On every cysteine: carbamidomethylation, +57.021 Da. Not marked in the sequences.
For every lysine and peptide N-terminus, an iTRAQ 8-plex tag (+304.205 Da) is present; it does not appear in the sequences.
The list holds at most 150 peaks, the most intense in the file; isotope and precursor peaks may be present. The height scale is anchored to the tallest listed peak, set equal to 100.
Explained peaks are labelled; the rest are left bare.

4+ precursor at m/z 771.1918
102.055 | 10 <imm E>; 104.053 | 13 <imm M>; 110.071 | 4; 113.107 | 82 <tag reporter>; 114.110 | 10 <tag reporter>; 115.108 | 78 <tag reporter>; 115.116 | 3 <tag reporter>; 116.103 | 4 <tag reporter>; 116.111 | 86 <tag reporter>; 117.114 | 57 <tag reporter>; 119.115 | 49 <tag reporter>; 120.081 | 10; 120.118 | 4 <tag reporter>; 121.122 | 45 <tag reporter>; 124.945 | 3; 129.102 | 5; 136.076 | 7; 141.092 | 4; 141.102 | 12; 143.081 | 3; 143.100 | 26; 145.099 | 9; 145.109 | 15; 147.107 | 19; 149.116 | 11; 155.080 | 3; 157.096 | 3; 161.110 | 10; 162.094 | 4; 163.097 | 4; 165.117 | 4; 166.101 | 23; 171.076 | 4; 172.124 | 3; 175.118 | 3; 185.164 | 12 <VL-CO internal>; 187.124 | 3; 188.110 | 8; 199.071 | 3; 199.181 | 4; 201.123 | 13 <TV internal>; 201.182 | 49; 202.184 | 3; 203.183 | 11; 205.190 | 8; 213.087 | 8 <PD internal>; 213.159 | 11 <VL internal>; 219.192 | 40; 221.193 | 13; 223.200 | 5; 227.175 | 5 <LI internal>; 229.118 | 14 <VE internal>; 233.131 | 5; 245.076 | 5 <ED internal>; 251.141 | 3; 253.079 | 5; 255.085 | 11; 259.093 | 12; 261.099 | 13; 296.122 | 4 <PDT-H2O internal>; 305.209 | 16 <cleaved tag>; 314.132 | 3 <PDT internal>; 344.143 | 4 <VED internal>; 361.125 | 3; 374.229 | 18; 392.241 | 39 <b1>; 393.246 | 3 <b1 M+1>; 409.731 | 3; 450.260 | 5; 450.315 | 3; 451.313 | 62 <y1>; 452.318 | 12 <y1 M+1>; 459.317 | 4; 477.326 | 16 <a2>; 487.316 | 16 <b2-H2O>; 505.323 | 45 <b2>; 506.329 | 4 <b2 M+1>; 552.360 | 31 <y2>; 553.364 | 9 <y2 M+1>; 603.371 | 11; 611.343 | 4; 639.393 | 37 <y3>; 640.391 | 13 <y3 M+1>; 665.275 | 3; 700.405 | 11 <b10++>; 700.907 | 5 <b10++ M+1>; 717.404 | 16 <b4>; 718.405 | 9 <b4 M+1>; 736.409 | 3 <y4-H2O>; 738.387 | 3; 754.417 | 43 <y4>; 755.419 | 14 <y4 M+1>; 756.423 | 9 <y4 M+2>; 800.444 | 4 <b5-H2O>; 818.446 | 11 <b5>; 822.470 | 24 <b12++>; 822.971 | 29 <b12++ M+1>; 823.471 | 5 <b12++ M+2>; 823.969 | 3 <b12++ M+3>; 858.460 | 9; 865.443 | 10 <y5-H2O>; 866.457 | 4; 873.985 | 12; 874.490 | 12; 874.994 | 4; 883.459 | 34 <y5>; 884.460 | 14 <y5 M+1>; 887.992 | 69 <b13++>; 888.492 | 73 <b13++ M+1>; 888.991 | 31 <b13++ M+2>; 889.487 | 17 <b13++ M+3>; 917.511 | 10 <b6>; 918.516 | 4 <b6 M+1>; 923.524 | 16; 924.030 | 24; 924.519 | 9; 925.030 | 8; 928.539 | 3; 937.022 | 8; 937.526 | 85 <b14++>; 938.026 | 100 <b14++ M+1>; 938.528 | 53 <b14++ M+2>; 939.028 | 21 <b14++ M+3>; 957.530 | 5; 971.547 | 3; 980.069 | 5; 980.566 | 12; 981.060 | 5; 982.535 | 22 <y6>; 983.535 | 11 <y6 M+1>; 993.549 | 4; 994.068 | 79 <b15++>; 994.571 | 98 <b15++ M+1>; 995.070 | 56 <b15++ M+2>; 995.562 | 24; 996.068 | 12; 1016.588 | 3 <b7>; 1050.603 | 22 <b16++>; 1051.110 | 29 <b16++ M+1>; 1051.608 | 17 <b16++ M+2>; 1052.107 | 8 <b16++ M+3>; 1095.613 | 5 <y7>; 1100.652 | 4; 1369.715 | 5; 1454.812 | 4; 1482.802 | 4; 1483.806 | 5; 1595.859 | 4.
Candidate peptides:
1. SLPDTVVLNRPFMVLIVEDSTK (99%)
Modifications: only the fixed ones
Theoretical neutral mass: 3080.7405 Da
Precursor error: -0.8 ppm
Share of listed intensity explained: 74%
Backbone bonds with an ion: 17 of 21
Precursor neutral mass: 3080.738 Da
Peptide ends: one end was not made by the enzyme
Order not shown by the fragments: P3-D4, L8-R10, P11-F12

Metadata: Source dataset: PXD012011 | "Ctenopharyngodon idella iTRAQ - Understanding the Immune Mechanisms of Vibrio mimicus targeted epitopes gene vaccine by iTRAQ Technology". Sample from Ctenopharyngodon idella. Digestion of the proteins employed trypsin. Mass spectrometer: Q Exactive.